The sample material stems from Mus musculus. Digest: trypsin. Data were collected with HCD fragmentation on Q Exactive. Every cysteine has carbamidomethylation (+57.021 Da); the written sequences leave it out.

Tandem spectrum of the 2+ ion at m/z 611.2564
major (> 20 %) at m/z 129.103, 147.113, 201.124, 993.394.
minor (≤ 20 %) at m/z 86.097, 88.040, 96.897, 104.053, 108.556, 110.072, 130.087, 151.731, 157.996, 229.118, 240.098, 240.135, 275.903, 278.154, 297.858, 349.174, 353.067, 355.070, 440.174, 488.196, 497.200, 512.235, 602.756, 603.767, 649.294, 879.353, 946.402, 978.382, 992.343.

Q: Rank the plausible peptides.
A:
* DINDDHYSDK: 0.99

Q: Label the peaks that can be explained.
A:
m/z 147.11: y1
m/z 349.17: y3
m/z 512.24: y4
m/z 649.29: y5
m/z 879.35: y7
m/z 440.17: y7^2
m/z 993.39: y8
m/z 497.20: y8^2
m/z 229.12: b2
m/z 129.10: y1-H2O
m/z 130.09: y1-NH3
m/z 488.20: y8-H2O^2
m/z 88.04: a1
m/z 201.12: a2
m/z 86.10: immonium L/I
m/z 110.07: immonium H

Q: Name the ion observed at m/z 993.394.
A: The ion y8 accounts for m/z 993.394: the last 8 residues (NDDHYSDK), charge 1+.